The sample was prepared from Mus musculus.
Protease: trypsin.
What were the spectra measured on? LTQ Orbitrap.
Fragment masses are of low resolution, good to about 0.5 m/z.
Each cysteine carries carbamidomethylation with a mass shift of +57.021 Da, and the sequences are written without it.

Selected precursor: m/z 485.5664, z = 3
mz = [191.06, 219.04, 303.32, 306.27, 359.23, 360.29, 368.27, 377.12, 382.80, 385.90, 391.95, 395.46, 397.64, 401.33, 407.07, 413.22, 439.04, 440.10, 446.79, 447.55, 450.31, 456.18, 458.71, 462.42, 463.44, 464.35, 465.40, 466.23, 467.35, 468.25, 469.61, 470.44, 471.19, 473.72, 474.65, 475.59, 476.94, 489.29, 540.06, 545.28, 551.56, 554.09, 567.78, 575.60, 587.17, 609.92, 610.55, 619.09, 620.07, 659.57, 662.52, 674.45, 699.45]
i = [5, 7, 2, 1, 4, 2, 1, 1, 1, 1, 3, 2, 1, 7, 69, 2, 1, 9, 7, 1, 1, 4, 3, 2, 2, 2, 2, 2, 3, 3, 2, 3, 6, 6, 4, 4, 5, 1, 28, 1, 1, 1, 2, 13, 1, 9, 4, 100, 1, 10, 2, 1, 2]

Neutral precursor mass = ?
The neutral mass is 1453.677 Da, from (m/z − 1.00728) × 3.

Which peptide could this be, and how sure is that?
AFSAWKQM[Oxidation]GEQR
Confidence: 0.99

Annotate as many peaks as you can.
| m/z | ion |
|---|---|
| 191.06 | a2 |
| 219.04 | b2 |
| 303.32 | y2 |
| 359.23 | b4-H2O |
| 407.07 | y10-H2O³⁺ |
| 446.79 | y7²⁺ |
| 471.19 | y4-H2O |
| 540.06 | y8²⁺ |
| 575.60 | y9²⁺ |
| 609.92 | y10-H2O²⁺ |
| 619.09 | y10²⁺ |

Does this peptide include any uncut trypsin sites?
missed=1; after K6.

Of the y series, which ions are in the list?
y2, y7, y8, y9 and y10.

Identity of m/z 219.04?
m/z 219.04 is assigned as b2, that is, the first 2 residues (AF), charge 1+.